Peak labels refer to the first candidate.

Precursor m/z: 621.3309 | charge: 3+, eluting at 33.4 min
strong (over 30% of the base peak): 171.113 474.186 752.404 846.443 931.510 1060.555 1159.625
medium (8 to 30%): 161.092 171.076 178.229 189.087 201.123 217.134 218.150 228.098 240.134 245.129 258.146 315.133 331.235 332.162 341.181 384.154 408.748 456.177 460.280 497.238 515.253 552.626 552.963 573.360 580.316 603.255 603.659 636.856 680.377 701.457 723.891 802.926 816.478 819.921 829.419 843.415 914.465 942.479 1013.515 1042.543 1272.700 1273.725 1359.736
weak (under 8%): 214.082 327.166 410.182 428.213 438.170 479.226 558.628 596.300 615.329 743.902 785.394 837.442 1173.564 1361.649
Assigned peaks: y2 +AK (218.150), y3 +L (331.235), y4 +E (460.280), y5 +I (573.360), y6 +K (701.457), y7 +D (816.478), y7^2 (408.748), y8 +D (931.510), y9 +E (1060.555), y10 +V (1159.625), y10^2 (580.316), y11 +L (1272.700), y11^2 (636.856), y12 +S (1359.736), y12^2 (680.377), y13^2 +S (723.891), y14^2 +G (752.404), y15^2 +T (802.926), y16^2 +S (846.443), b2 +GL (171.113), b3 +S (258.146), y2-NH3 (201.123), y9-H2O (1042.543), y16-H2O^2 (837.442), b3-H2O (240.134), b4-H2O (341.181), parent-H2O^3 (615.329), internal ST-CO (161.092), internal ST-H2O (171.076), internal ST (189.087)
First choice: GLSTGSSLVEDDKIELAK
Confidence: confident, 99%
Alternative assignments: none
Elemental formula: C79H136N20O31
Calculated mass: 1860.9680 Da
Error: +1.5 ppm
Bonds covered: 15 of 17
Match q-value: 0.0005
Observed mass: 1860.971 Da
Order not shown by the fragments: G1-L2, A17-K18

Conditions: The sample is from Pyropia haitanensis. The sample was digested using trypsin. Instrument = Orbitrap Fusion Lumos; fragmentation = HCD.